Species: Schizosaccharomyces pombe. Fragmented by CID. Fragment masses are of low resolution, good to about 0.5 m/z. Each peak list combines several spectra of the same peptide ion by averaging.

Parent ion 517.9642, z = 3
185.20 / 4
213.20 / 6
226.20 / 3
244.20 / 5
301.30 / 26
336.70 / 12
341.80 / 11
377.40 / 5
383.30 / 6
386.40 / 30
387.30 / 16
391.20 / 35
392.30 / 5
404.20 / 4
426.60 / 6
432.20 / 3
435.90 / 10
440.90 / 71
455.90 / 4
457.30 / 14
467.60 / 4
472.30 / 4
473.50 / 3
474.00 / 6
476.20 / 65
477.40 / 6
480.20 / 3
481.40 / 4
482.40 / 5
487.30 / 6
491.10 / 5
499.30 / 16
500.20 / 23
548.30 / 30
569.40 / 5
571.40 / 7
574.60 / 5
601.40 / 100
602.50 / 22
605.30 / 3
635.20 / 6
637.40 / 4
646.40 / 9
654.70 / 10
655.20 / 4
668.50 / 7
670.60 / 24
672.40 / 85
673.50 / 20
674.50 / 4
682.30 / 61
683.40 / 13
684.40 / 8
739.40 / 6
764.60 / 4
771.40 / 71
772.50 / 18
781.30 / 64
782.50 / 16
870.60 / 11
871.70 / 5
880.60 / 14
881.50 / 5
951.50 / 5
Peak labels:
185.20  a2
213.20  b2
226.20  y2-H2O
244.20  y2
301.30  y5^2
336.70  y6^2
386.40  y7^2
391.20  b7^2
435.90  y8^2
440.90  b8^2
457.30  b4
476.20  b9^2
487.30  y4-NH3
500.20  y9^2
548.30  y10^2
601.40  y5
602.50  y5 isotope
654.70  b12^2
670.60  y12^2
672.40  y6
673.50  y6 isotope
682.30  b6
683.40  b6 isotope
771.40  y7
772.50  y7 isotope
781.30  b7
870.60  y8
871.70  y8 isotope
880.60  b8
881.50  b8 isotope
951.50  b9
Candidate sequences:
1. LVEDPQVVAPFLPK 0.99
Modified residues: none; Molecular formula: C74H118N16O20; Theoretical neutral mass: 1550.8708 Da